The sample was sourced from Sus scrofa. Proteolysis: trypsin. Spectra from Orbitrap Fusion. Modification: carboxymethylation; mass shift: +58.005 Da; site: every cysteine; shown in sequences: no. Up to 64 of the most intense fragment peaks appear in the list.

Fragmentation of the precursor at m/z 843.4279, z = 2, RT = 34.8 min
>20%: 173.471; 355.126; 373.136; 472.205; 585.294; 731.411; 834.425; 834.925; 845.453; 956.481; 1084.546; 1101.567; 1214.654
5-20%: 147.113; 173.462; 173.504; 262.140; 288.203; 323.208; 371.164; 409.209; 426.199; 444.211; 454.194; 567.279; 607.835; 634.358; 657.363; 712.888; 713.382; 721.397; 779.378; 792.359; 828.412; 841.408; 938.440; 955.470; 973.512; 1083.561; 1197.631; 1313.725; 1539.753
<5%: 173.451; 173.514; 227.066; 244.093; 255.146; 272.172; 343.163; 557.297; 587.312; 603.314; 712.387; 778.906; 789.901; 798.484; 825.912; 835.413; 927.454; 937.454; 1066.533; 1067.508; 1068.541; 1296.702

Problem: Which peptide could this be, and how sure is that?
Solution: EDQVLQQNPPKFDK (secure, 99%)

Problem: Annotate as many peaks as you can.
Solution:
147.113	y1
262.140	y2
409.209	y3
634.358	y5
731.411	y6
845.453	y7
973.512	y8
1101.567	y9
1214.654	y10
607.835	y10++
1313.725	y11
657.363	y11++
721.397	y12++
778.906	y13++
373.136	b3
472.205	b4
585.294	b5
841.408	b7
1539.753	b13
956.481	y8-NH3
1083.561	y9-H2O
1084.546	y9-NH3
1197.631	y10-NH3
1296.702	y11-NH3
712.387	y12-H2O++
712.888	y12-NH3++
227.066	b2-H2O
355.126	b3-H2O
454.194	b4-H2O
567.279	b5-H2O
444.211	a4
557.297	a5
834.425	prec-H2O++
834.925	prec-NH3++
244.093	int DQ
323.208	int PPK
343.163	int DQV